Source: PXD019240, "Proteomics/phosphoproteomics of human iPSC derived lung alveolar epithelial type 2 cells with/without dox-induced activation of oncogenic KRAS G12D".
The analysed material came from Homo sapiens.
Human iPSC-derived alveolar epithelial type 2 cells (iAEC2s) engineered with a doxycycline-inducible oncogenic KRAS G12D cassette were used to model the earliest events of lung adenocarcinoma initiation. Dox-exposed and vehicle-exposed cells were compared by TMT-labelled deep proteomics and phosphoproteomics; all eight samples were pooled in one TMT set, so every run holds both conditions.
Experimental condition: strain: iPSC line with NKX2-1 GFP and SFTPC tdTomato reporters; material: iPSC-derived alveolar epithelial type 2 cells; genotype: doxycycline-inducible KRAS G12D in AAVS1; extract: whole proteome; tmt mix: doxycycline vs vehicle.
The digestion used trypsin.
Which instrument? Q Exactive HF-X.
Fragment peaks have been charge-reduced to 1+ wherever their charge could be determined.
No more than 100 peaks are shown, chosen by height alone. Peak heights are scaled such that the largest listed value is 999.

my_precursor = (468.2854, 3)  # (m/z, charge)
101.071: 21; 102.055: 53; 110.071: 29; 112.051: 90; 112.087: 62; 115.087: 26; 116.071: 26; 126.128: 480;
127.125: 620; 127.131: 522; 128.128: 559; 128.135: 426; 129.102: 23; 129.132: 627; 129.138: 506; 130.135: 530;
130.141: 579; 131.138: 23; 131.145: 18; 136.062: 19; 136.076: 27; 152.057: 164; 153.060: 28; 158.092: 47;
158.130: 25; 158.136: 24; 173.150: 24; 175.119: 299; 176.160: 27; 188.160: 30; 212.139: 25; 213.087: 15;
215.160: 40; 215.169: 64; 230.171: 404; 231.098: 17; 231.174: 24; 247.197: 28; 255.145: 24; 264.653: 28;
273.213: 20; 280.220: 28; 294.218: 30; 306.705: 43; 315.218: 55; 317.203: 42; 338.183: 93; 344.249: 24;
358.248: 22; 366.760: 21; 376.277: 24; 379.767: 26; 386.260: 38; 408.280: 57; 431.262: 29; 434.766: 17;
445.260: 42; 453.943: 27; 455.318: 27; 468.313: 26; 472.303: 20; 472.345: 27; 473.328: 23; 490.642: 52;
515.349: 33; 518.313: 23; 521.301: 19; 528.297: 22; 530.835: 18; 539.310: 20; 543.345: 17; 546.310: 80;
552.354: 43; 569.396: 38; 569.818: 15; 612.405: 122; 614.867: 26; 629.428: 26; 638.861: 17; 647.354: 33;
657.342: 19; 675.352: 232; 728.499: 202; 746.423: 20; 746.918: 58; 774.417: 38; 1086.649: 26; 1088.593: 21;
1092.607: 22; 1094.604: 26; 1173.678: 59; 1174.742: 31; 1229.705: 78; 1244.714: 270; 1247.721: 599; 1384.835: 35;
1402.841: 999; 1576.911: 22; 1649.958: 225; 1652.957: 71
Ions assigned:
| m/z | ion |
|---|---|
| 175.119 | y1+ +R |
| 629.428 | y3+ +PK(tmt) |
| 315.218 | y3++ |
| 728.499 | y4+ +V |
| 1086.649 | y7+ +QTE |
| 317.203 | b1+ +(tmt)-S |
| 445.260 | b2+ +Q |
| 546.310 | b3+ +T |
| 675.352 | b4+ +E |
| 774.417 | b5+ +V |
| 614.867 | b7++ +PK(tmt) |
| 158.092 | y1-NH3+ |
| 515.349 | y2-NH3+ |
| 612.405 | y3-NH3+ |
| 306.705 | y3-NH3++ |
| 528.297 | b3-H2O+ |
| 657.342 | b4-H2O+ |
| 518.313 | a3+ |
| 647.354 | a4+ |
| 746.423 | a5+ |
| 1402.841 | precursor+ |
| 101.071 | immonium Q |
| 102.055 | immonium E |
| 112.087 | immonium R-NH3 |
| 230.171 | whole tag |
| 126.128 | tag reporter |
| 127.125 | tag reporter |
| 127.131 | tag reporter |
| 128.128 | tag reporter |
| 128.135 | tag reporter |
| 129.132 | tag reporter |
| 129.138 | tag reporter |
| 130.135 | tag reporter |
| 130.141 | tag reporter |
| 131.138 | tag reporter |
| 131.145 | tag reporter |
| 231.174 | whole tag iso1 |
Candidate: (tmt)-SQTEVPK(tmt)R
P(correct): 0.99
Error: -0.1 ppm | Explained intensity: 72% | From protein: Proliferation marker protein Ki-67 (MKI67, P46013) | Protein positions: 609-616 | Taxon: Homo sapiens | Neutral mass: 1401.834 Da | Order taken from the database: P6-K7